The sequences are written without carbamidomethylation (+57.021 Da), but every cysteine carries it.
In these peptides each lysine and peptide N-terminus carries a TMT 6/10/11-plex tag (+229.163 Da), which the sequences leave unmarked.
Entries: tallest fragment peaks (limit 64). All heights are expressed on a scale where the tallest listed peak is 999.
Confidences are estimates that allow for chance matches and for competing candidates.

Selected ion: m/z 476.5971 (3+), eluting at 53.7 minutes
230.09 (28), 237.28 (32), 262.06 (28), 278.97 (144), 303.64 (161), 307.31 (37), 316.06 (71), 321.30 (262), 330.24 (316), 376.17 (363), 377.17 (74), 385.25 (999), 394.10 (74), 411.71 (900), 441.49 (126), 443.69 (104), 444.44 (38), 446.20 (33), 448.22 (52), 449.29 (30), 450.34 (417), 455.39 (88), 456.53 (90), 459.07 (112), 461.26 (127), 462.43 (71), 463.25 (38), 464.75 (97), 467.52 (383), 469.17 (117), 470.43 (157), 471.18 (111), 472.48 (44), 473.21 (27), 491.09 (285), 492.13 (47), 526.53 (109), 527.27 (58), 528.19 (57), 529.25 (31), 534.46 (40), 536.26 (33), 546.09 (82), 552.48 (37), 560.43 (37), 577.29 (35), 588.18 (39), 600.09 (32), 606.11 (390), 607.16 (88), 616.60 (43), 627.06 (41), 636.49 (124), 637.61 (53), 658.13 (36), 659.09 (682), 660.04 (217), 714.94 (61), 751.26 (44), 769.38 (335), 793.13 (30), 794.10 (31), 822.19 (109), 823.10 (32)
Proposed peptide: TQSIYDDK - very strong, 99%
Calculated mass: 1426.7710 Da | Intensity explained: 67% | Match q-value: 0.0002
Matched peaks: y4^2 (385.25), b5^2 (411.71), b4 (659.09), y3 (606.11), y1 (376.17), y4 (769.38), b4^2 (330.24), y2 (491.09), b4-H2O^2 (321.30), b4+i (660.04), y3^2 (303.64), p-H2O^3 (470.43), y5^2 (441.49), b6^2 (469.17), b2 (459.07), b5 (822.19), b7^2 (526.53), y3+i (607.16), b3 (546.09), y1+i (377.17), y2+i (492.13), y3-H2O (588.18), b5+i (823.10)

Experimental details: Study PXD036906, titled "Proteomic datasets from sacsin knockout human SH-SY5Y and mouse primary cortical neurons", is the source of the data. The sample derives from Mus musculus. Proteolysis: trypsin. Ions fragmented via CID. Fragment masses are of low resolution, good to about 0.5 m/z.